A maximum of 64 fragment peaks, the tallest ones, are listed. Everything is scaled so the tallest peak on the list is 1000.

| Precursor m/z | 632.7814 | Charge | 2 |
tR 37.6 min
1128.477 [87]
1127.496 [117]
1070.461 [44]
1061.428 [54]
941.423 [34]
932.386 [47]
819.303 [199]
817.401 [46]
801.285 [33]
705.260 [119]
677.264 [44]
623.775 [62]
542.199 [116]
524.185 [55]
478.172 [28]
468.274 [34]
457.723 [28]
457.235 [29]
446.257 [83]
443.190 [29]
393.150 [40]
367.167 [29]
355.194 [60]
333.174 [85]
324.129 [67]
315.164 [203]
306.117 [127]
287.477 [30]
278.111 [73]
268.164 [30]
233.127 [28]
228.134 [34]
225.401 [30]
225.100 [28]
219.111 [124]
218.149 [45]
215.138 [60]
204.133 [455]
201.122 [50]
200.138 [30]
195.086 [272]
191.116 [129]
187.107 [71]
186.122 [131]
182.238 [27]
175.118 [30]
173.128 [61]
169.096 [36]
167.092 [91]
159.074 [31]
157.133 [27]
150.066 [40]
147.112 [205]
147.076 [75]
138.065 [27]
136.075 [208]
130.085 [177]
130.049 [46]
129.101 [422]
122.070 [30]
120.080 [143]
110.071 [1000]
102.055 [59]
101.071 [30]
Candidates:
1. HGESMYNLEGK (high)
Modified residues: none
Molecular formula: C53H81N15O19S
Bonds covered: 9 of 10
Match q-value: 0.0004
Measured neutral mass: 1263.548 Da
Residues whose order the peaks leave open: S4-M5
Interpreted peaks: 147.11 = y1, 204.13 = y2, 333.17 = y3, 446.26 = y4, 1127.50 = y10, 195.09 = b2, 324.13 = b3, 542.20 = b5, 705.26 = b6, 819.30 = b7, 932.39 = b8, 1061.43 = b9, 129.10 = y1-H2O, 130.09 = y1-NH3, 186.12 = y2-H2O, 187.11 = y2-NH3, 315.16 = y3-H2O, 306.12 = b3-H2O, 393.15 = b4-H2O, 524.19 = b5-H2O, 801.29 = b7-H2O, 167.09 = a2, 677.26 = a6, 623.78 = precursor-H2O++, 200.14 = internal-NL-CO, 228.13 = internal-NL, 278.11 = internal-YN, 102.06 = immonium E, 110.07 = immonium H, 136.08 = immonium Y

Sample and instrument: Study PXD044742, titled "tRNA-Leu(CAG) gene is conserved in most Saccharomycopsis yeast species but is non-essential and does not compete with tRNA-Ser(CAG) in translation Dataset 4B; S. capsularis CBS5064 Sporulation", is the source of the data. The sample under study is from Saccharomycopsis capsularis. The sample: strain: CBS 5064; material: cells; treatment: sporulation conditions; medium: YM agar; time: 24 days at 25 °C. Digestion: trypsin. For these measurements the instrument was Q Exactive and fragmentation was done by HCD.